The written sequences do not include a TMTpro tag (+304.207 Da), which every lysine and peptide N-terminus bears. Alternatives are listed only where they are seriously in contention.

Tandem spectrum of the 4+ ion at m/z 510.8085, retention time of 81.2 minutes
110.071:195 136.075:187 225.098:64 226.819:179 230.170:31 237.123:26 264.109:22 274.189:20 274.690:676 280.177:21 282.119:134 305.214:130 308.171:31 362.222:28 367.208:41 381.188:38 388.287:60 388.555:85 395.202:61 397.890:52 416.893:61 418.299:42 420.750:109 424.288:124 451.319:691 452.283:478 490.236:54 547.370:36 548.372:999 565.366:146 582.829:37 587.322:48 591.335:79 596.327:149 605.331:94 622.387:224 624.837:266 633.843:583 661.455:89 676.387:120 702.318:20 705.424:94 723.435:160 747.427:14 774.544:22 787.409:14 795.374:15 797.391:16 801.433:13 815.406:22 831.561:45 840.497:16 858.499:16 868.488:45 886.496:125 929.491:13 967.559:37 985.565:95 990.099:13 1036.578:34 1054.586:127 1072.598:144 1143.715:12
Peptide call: FLGTYVSHGILPK
Estimated confidence: very high
Other possibilities: none
Chemical formula: C85[13C]14H156N18[15N]4O23
Monoisotopic mass: 2039.2065 Da
Share of listed intensity explained: 83%
Protein: Pyruvate, phosphate dikinase (ppdK, Q6MNT6)
Protein positions: 811-823
Fragment annotation:
mz,ion
548.372,y2
451.319,y1
274.690,y2++
633.843,b9++
452.283,b1
624.837,b9-H2O++
622.387,b3
110.071,immonium H
136.075,immonium Y
723.435,b4
596.327,b8-H2O++
565.366,b2
1072.598,b7
282.119,internal SHG
305.214,intact tag
1054.586,b7-H2O
886.496,b5
424.288,a1
985.565,b6
705.424,b4-H2O
605.331,b8++
661.455,y3
225.098,internal SH
395.202,internal SHGI
868.488,b5-H2O
831.561,y5
381.188,internal VSHG
967.559,b6-H2O
308.171,internal HGI
264.109,internal SHG-H2O
774.544,y4
858.499,a5

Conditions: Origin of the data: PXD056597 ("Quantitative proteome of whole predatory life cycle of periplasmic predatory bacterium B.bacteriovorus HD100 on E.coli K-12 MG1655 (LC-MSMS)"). The sample was taken from Bdellovibrio bacteriovorus HD100. The proteins underwent trypsin digestion. Instrument of acquisition: Orbitrap Fusion Lumos.